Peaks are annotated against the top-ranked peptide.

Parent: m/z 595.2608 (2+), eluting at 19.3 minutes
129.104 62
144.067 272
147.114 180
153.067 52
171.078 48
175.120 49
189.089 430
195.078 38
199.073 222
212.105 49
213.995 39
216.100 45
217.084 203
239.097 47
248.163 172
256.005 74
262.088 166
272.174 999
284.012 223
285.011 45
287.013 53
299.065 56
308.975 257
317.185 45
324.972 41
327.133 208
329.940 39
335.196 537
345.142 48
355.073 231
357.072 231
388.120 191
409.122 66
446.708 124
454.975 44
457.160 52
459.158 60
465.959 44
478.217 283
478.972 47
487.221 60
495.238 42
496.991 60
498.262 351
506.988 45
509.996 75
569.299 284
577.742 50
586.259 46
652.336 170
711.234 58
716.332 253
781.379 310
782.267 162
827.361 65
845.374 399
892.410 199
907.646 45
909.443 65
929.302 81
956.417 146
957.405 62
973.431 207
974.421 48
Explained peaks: [(147.114, "y1+ +K"), (248.163, "y2+ +T"), (335.196, "y3+ +S"), (498.262, "y4+ +Y"), (569.299, "y5+ +A"), (716.332, "y6+ +M(+15.99)"), (845.374, "y7+ +E"), (973.431, "y8+ +Q"), (487.221, "y8++"), (217.084, "b2+ +DT"), (345.142, "b3+ +Q"), (129.104, "y1-H2O+"), (317.185, "y3-H2O+"), (652.336, "y6-CH4SO+"), (781.379, "y7-CH4SO+"), (827.361, "y7-H2O+"), (909.443, "y8-CH4SO+"), (956.417, "y8-NH3+"), (478.217, "y8-H2O++"), (199.073, "b2-H2O+"), (327.133, "b3-H2O+"), (457.160, "b4-NH3+"), (189.089, "a2+"), (586.259, "p-H2O++")]
Match: DTQEM(+15.99)AYSTK
Match confidence: near certain, 99%
Runners-up: none
Calculated monoisotopic mass: 1188.4969 Da | Precursor error: +8.5 ppm | Species: Homo sapiens | Observed mass: 1188.507 Da | Order not shown by the fragments: D1-T2

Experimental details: Species sampled: Homo sapiens. The peptide ions were fragmented by HCD.